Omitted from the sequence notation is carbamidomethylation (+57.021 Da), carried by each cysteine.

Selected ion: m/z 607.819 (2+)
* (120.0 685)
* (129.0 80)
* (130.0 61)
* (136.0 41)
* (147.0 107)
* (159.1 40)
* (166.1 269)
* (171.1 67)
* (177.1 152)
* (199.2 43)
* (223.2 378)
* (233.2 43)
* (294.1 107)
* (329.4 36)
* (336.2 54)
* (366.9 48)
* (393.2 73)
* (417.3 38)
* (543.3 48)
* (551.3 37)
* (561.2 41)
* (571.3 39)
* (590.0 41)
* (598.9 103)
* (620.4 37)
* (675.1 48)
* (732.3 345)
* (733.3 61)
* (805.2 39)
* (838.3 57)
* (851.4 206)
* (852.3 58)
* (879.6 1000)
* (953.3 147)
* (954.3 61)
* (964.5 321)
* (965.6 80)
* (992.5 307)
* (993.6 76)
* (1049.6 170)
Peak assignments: {"y1 +F": 166.1, "y2 +G": 223.2, "y3 +I": 336.2, "b3 +RFL": 417.3, "b7": 732.3, "b8 +F": 879.6, "b9 +I": 992.5, "b10 +G": 1049.6, "a1": 129.0, "parent-H2O^2": 598.9, "F immonium": 120.0, "b7+i": 733.3, "b9+i": 993.6}
ID: RFLNSGGFIGF
Estimated probability: 99%
Next best: none close
PTMs: none | Monoisotopic mass: 1213.6244 Da | Bond coverage: 5 of 10 | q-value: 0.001 | Observed mass: 1213.623 Da | Cleavage: one end was not made by the enzyme | Stretches of unproven order: R1-L3, N4-G7

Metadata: Organisms in this study: Homo sapiens and Human coronavirus OC43. Conditions of this sample: strain: HEK293; material: cells. Digest: trypsin. Mass spectrometer: Orbitrap Fusion Lumos. Fragmentation method: HCD. Fragment masses are of low resolution, good to about 0.5 m/z.